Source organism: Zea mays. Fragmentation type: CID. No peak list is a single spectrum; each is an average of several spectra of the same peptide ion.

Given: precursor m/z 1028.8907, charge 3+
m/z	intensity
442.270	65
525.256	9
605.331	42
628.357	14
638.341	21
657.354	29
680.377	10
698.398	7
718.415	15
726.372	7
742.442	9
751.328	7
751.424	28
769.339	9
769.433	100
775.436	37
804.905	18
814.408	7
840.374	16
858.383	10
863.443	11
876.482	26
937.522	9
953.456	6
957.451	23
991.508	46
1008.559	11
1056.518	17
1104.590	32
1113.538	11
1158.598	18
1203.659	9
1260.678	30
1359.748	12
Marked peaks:
y4	442.270
b6-H2O	525.256
y5	605.331
b7-H2O	638.341
y13^2	680.377
y6	718.415
b8-H2O	751.424
b8	769.433
y7	775.436
y8	876.482
b10	937.522
y9	991.508
b11	1008.559
y10	1104.590
y25^2	1158.598
y11	1203.659
y12	1260.678
y13	1359.748
Interpretation: LTEAAGLLPAATGGASSSAVVGVLDTGLYPIGR - 90%
PTMs: none | Explained intensity: 72% | Residues whose order the peaks leave open: L1-L8, P9-A10, T12-V20, P30-R33